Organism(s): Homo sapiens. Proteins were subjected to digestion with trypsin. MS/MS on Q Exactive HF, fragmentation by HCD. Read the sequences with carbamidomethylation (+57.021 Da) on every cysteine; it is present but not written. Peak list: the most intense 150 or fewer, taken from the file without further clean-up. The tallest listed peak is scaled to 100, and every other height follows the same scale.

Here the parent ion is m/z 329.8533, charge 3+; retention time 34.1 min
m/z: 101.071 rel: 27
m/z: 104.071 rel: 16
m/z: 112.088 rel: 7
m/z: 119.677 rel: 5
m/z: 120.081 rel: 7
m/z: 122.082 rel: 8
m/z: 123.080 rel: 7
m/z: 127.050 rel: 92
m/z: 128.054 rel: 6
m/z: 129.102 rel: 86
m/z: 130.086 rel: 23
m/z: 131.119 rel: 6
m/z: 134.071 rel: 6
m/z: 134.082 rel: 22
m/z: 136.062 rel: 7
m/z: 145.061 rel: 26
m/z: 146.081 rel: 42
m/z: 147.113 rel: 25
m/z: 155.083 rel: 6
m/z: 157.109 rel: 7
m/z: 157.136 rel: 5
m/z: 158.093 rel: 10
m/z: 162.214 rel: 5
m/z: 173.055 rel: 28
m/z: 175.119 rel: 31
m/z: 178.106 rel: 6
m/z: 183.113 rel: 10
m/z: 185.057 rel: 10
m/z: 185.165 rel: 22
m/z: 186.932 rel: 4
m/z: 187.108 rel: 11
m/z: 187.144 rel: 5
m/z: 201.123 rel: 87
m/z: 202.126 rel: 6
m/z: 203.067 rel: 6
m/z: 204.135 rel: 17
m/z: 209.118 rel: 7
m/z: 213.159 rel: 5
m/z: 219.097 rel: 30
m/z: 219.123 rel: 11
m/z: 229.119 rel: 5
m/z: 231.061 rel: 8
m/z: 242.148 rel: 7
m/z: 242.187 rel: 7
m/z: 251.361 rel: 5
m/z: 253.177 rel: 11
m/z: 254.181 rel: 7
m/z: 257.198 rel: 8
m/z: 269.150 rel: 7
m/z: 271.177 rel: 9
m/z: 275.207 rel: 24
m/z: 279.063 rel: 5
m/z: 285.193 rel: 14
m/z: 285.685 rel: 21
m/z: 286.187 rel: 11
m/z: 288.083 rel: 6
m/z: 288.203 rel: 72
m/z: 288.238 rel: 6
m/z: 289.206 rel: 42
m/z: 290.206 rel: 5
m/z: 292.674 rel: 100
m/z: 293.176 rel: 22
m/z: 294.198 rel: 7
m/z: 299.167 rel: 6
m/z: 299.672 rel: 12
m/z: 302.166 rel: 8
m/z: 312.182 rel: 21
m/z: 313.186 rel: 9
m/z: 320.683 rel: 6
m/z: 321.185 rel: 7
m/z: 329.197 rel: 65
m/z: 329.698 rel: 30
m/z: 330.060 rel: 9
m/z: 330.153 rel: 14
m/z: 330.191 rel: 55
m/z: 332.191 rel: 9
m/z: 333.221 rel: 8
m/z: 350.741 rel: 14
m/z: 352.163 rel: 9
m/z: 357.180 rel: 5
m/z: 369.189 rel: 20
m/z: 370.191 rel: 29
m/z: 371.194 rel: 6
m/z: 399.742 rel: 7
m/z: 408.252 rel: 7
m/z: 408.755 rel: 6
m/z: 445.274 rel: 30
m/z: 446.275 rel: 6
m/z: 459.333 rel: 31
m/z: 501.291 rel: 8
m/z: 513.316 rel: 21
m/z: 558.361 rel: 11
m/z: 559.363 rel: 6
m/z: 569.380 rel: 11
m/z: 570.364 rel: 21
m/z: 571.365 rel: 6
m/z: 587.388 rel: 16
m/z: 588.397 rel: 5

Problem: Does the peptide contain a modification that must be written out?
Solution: Nope.

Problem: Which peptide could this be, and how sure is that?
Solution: {"GDDLQAIKK": 0.99}

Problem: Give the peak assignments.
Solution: 101.071 (imm(Q)); 129.102 (y1-H2O+); 130.086 (y1-NH3+); 145.061 (a2+); 147.113 (y1+); 173.055 (b2+); 257.198 (y2-H2O+); 275.207 (y2+); 285.685 (y5-NH3++); 286.187 (y5-NH3++ M+1); 288.083 (b3+); 294.198 (y5++); 350.741 (y6++); 399.742 (y7-NH3++); 408.252 (y7++); 408.755 (y7++ M+1); 459.333 (y4+); 570.364 (y5-NH3+); 571.365 (y5-NH3+ M+1); 587.388 (y5+); 588.397 (y5+ M+1)

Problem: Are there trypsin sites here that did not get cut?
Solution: 1, namely after K8.

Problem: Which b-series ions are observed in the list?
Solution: b2 and b3.

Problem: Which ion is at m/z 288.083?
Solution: The peak at m/z 288.083 comes from b3+, that is, the first 3 residues (GDD), charge 1+.

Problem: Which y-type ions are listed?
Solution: y1, y2, y4, y5, y6 and y7.